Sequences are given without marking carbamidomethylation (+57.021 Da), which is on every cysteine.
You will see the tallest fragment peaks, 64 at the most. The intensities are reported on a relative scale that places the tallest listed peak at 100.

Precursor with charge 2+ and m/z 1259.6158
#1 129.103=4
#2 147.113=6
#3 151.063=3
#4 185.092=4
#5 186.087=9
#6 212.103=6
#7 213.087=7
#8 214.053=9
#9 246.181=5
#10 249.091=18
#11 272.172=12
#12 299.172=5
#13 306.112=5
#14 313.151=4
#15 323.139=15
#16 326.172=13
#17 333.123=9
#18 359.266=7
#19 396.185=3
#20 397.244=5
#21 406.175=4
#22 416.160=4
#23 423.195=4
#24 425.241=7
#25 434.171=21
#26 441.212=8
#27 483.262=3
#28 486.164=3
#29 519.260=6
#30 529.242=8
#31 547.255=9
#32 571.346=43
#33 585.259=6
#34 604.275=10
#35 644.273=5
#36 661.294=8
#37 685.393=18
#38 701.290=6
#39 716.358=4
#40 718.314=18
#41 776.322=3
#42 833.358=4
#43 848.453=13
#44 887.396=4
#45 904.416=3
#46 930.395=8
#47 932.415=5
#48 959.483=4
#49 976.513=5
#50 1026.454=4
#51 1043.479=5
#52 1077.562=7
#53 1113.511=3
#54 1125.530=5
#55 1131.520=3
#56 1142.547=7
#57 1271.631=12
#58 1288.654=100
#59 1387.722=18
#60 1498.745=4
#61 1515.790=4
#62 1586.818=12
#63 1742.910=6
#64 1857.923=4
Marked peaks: {"y1": 147.113, "y2": 246.181, "y3": 359.266, "y5": 571.346, "y6": 685.393, "y7": 848.453, "y8": 976.513, "y9": 1077.562, "y11": 1288.654, "y12": 1387.722, "y13": 1515.790, "y14": 1586.818, "y16": 1742.910, "y17": 1857.923, "b2": 249.091, "b3": 306.112, "b4": 434.171, "b5": 547.255, "b6": 661.294, "b7": 776.322, "b9": 932.415, "b11": 1131.520, "y1-H2O": 129.103, "y8-NH3": 959.483, "y11-NH3": 1271.631, "y13-NH3": 1498.745, "b2-CH4SO": 185.092, "b4-H2O": 416.160, "b5-H2O": 529.242, "b6-NH3": 644.273, "b11-H2O": 1113.511, "a4": 406.175, "a5": 519.260, "a9": 904.416, "GQ internal": 186.087, "PN internal": 212.103, "PD internal": 213.087, "GQL internal": 299.172, "PNT internal": 313.151, "PDL internal": 326.172, "M[Oxidation]GQ internal": 333.123, "PDLV internal": 425.241, "PNTQ internal": 441.212, "PNTQY internal": 604.275, "PNTQYN internal": 718.314}
First choice: TM[Oxidation]GQLNN[Deamidated]GVAQVPNTQYNPDLVK
Reliability: 0.99
Chemical formula: C107H172N30O38S; Precursor mass error: +0.0 ppm; Stretches of unproven order: T1-M2, G8-V9, P13-N14, P19-D20

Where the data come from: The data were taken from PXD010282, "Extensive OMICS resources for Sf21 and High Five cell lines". The study covers Spodoptera frugiperda and Trichoplusia ni. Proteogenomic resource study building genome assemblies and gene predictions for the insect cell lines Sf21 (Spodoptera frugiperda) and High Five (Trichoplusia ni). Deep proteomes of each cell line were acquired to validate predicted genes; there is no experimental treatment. Experimental condition: strain: Sf21; material: cells; extract: tryptic peptides, high pH reversed-phase prefractionated; method: MaxQuant Andromeda peak list, HCD FTMS. The enzyme used for digestion was trypsin. Multiply charged fragments may be listed at their singly charged m/z, since the data were charge-deconvoluted.